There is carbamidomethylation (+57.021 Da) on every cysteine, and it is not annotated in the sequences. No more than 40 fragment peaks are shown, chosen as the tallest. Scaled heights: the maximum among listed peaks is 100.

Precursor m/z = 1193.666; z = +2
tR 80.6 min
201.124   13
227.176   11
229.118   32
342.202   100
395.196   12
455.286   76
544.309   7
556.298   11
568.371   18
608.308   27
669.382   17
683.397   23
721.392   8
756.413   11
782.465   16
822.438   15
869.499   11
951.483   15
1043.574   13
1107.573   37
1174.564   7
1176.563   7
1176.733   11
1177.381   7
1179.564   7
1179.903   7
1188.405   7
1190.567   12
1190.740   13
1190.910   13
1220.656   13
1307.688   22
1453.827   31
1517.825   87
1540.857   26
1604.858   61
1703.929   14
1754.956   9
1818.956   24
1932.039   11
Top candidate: DILLLDVSPLSLGVETLGGVM[Oxidation]TK
Reliability: 99%
PTMs: oxidation on M21 | Formula: C106H184N24O35S | Share of listed intensity explained: 85% | Bond coverage: 15 of 22 | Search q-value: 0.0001 | Source protein: Chaperone protein DnaK2 (dnaK2, P22358) | Protein's organism: Synechocystis sp. | Neutral mass: 2385.317 Da
Assignments: 395.196 (y3); 608.308 (y6); 721.392 (y7); 822.438 (y8); 951.483 (y9); 1107.573 (y11); 1220.656 (y12); 1307.688 (y13); 1517.825 (y15); 1604.858 (y16); 1703.929 (y17); 1818.956 (y18); 1932.039 (y19); 229.118 (b2); 342.202 (b3); 455.286 (b4); 568.371 (b5); 683.397 (b6); 782.465 (b7); 869.499 (b8); 544.309 (y6-CH4SO); 1043.574 (y11-CH4SO); 1453.827 (y15-CH4SO); 1540.857 (y16-CH4SO); 1754.956 (y18-CH4SO); 201.124 (a2); 227.176 (IL internal)

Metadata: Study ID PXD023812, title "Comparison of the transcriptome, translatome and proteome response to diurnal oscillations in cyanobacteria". This one is from Synechocystis sp. PCC 6803 substr. GT-I. Conditions of this sample: strain: PCC 6803 substrain GT-I; material: cells; medium: BG-11; setting: turbidostat photobioreactor, artificial day-night light regime, 7% CO2. The proteins underwent trypsin digestion. Instrument: Q Exactive HF, HCD.